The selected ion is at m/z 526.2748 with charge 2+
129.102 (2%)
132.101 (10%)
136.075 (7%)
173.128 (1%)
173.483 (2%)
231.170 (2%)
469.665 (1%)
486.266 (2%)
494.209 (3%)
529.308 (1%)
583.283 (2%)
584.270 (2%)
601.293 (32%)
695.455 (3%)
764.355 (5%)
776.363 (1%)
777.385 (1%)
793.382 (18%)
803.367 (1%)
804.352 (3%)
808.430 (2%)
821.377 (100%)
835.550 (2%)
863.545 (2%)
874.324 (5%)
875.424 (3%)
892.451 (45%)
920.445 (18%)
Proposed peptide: RLSEDYGVL [confident, 99%]
Mods: none
Matched intensity: 89%
Bonds covered: 5 of 8
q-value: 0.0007
Source protein: Peroxiredoxin-2 (PRDX2, P32119)
Measured neutral mass: 1050.535 Da
Fragment ions: 132.10 [y1], 136.08 [immonium Y], 231.17 [y2], 486.27 [b4], 583.28 [b5-H2O], 584.27 [b5-NH3], 601.29 [b5], 764.36 [b6], 793.38 [a7], 803.37 [b7-H2O], 804.35 [b7-NH3], 821.38 [b7], 892.45 [a8], 920.45 [b8]

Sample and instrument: Taxonomy: Homo sapiens. Recorded for this sample: run type: fraction series; strain: SK-N-MC expressing HLA-A*02:01; material: cells; health: Ewing sarcoma; treatment: untreated; extract: HLA class I peptides (bb7.2 immunoprecipitation); fraction: 9. The spectra come from peptides that were not subjected to protease digestion. The experiment used Orbitrap Fusion as its mass spectrometer.